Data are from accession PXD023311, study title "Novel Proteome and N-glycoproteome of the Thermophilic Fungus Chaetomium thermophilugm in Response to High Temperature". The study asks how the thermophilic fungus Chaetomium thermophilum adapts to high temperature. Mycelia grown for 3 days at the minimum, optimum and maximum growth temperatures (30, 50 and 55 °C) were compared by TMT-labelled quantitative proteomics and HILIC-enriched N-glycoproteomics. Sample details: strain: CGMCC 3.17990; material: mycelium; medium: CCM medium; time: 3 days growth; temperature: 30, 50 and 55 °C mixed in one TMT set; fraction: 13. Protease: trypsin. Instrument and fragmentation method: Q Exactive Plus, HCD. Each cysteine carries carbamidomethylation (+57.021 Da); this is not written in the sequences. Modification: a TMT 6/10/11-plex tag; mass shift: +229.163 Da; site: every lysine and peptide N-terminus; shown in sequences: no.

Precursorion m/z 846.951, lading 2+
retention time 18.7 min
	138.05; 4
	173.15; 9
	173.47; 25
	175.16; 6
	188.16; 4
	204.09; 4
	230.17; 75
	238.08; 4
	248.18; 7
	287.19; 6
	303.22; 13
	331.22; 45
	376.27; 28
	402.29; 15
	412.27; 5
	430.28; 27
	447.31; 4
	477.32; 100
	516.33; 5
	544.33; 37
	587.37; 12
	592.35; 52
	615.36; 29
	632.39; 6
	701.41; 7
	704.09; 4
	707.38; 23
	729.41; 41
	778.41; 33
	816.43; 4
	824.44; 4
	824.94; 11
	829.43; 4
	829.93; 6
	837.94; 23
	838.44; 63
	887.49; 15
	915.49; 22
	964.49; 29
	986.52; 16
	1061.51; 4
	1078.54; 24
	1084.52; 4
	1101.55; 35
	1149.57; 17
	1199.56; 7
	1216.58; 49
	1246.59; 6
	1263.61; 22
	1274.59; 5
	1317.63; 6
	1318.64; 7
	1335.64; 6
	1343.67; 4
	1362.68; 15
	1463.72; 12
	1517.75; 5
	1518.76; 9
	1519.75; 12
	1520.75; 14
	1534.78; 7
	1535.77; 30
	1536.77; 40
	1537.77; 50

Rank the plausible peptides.
TVNANWADDTK, confident, 99%

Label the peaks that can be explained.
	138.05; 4 unknown
	173.15; 9 unknown
	173.47; 25 unknown
	175.16; 6 unknown
	188.16; 4 unknown
	204.09; 4 unknown
	230.17; 75 intact tag
	238.08; 4 unknown
	248.18; 7 unknown
	287.19; 6 unknown
	303.22; 13 a1
	331.22; 45 b1
	376.27; 28 y1
	402.29; 15 a2
	412.27; 5 b2-18
	430.28; 27 b2
	447.31; 4 unknown
	477.32; 100 y2
	516.33; 5 a3
	544.33; 37 b3
	587.37; 12 a4
	592.35; 52 y3
	615.36; 29 b4
	632.39; 6 unknown
	701.41; 7 a5
	704.09; 4 unknown
	707.38; 23 y4
	729.41; 41 b5
	778.41; 33 y5
	816.43; 4 unknown
	824.44; 4 unknown
	824.94; 11 unknown
	829.43; 4 unknown
	829.93; 6 unknown
	837.94; 23 precursor-18(2+)
	838.44; 63 precursor-17(2+)
	887.49; 15 a6
	915.49; 22 b6
	964.49; 29 y6
	986.52; 16 b7
	1061.51; 4 y7-17
	1078.54; 24 y7
	1084.52; 4 b8-17
	1101.55; 35 b8
	1149.57; 17 y8
	1199.56; 7 b9-17
	1216.58; 49 b9
	1246.59; 6 y9-17
	1263.61; 22 y9
	1274.59; 5 unknown
	1317.63; 6 b10
	1318.64; 7 b10 isotope
	1335.64; 6 unknown
	1343.67; 4 unknown
	1362.68; 15 y10
	1463.72; 12 unknown
	1517.75; 5 unknown
	1518.76; 9 unknown
	1519.75; 12 unknown
	1520.75; 14 unknown
	1534.78; 7 unknown
	1535.77; 30 unknown
	1536.77; 40 unknown
	1537.77; 50 unknown